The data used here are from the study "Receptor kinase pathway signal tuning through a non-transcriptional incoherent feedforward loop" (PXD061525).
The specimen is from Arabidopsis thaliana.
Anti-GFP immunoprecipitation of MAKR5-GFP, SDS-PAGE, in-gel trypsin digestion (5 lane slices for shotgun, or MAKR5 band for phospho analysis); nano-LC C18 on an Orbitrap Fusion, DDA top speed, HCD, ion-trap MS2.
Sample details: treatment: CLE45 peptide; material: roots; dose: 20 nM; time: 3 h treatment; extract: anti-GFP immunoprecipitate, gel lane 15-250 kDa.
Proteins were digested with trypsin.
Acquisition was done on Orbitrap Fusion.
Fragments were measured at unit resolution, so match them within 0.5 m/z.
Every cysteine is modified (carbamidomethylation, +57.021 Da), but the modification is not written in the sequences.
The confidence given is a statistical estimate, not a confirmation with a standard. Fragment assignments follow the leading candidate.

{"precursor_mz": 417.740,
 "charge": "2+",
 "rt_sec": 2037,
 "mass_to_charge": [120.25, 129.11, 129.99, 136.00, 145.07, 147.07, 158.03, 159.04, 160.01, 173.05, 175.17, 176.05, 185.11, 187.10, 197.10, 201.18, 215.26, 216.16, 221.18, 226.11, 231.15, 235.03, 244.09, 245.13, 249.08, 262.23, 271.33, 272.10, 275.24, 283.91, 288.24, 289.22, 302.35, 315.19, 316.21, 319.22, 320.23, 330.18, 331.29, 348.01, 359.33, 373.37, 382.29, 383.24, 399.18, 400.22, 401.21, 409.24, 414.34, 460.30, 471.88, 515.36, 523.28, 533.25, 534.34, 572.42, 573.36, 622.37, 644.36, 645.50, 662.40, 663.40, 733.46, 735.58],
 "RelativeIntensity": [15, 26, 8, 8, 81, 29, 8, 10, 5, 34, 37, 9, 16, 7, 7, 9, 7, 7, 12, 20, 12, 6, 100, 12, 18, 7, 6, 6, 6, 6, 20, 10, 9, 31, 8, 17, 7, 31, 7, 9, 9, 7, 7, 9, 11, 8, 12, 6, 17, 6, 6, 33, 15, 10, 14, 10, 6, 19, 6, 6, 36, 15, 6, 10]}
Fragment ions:
m/z 129.11: y1-H2O+
m/z 145.07: a2+
m/z 147.07: y1+
m/z 173.05: b2+
m/z 226.11: y2-H2O+
m/z 244.09: y2+
m/z 315.19: y3+
m/z 414.34: y4+
m/z 515.36: y5+
m/z 644.36: y6-H2O+
m/z 662.40: y6+
m/z 663.40: y6+ 13C
m/z 733.46: y7+
Best hit: TAFTVAPK (confidence 0.99)
Mods: none
Elemental formula: C39H63N9O11
Theoretical neutral mass: 833.4647 Da
Bond coverage: 7 of 7
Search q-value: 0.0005
Measured neutral mass: 833.465 Da
Order taken from the database: none